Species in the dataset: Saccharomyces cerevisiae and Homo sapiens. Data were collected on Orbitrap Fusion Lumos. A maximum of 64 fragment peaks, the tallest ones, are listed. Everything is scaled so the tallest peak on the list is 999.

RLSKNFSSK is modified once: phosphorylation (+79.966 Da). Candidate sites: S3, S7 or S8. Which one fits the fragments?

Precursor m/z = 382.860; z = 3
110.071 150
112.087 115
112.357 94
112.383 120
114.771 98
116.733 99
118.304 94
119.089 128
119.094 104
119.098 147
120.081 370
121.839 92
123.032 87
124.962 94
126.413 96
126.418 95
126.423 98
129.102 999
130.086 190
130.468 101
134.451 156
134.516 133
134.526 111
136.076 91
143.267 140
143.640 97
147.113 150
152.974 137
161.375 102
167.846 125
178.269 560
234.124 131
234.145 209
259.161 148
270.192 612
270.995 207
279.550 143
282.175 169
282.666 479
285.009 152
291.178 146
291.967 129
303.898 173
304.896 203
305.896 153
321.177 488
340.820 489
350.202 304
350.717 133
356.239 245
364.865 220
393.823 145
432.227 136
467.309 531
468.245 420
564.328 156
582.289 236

For y_3+ at 321.177, y_4+ at 468.245 and y_5+ at 582.289, S3 gives a match and placement on S7 gives none. Localization to S3 is in line with y_3+ at 321.177, y_4+ at 468.245 and y_5+ at 582.289; localization to S8 is not. The site is S3, and the peptide is written RLS(+79.97)KNFSSK.

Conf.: 0.99
Fragment annotation:
- y_1+, 147.113
- y_2+, 234.145
- y_3+, 321.177
- y_4+, 468.245
- y_5+, 582.289
- b_2+, 270.192
- y_1-H2O+, 129.102
- y_1-NH3+, 130.086
- b_4-H3PO4+, 467.309
- b_5-H3PO4++, 291.178
- precursor-H3PO4+++, 350.202
- Imm-R-NH3, 112.087
- Imm-F, 120.081